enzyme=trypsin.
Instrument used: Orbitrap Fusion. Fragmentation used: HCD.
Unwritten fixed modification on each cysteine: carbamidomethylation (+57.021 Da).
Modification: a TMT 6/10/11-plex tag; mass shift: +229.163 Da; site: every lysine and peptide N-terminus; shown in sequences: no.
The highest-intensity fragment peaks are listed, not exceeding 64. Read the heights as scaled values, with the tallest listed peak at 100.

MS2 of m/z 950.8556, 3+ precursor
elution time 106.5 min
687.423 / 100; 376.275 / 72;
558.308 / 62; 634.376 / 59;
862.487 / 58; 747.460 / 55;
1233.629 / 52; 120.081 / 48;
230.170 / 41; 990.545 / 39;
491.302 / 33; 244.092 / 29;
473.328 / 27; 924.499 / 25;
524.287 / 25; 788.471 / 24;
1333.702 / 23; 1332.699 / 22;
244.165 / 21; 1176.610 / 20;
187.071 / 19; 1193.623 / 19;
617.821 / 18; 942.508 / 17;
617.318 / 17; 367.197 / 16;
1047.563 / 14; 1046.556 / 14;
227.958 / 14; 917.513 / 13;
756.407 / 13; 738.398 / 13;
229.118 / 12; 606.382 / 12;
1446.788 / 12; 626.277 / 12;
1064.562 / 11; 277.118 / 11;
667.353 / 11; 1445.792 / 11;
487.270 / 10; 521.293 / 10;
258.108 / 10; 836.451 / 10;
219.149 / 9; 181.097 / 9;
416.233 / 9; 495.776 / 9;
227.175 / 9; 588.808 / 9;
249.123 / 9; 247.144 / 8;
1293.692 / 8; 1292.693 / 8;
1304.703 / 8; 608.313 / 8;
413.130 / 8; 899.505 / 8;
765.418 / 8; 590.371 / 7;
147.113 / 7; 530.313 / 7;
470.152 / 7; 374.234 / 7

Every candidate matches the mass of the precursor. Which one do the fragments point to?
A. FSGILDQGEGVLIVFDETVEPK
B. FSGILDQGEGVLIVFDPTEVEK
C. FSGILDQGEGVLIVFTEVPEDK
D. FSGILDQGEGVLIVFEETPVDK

D, which is FSGILDQGEGVLIVFEETPVDK.

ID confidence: 99%
Assignments: y1 376.275, y2 491.302, y3 590.371, y4 687.423, y5 788.471, y6 917.513, y7 1046.556, y8 1193.623, y9 1292.693, b3 521.293, b4 634.376, b5 747.460, b6 862.487, b7 990.545, b8 1047.563, b9 1176.610, b10 1233.629, b11 1332.699, b12 1445.792, y6-H2O 899.505, y8-NH3++ 588.808, a4 606.382, a11 1304.703, internal GE 187.071, internal VF-CO 219.149, internal IL 227.175, internal LD 229.118, internal DQ 244.092, internal VF 247.144, internal FE-CO 249.123, internal FE 277.118, immonium F 120.081, whole tag 230.170, y9 13C 1293.692, b11 13C 1333.702, b12 13C 1446.788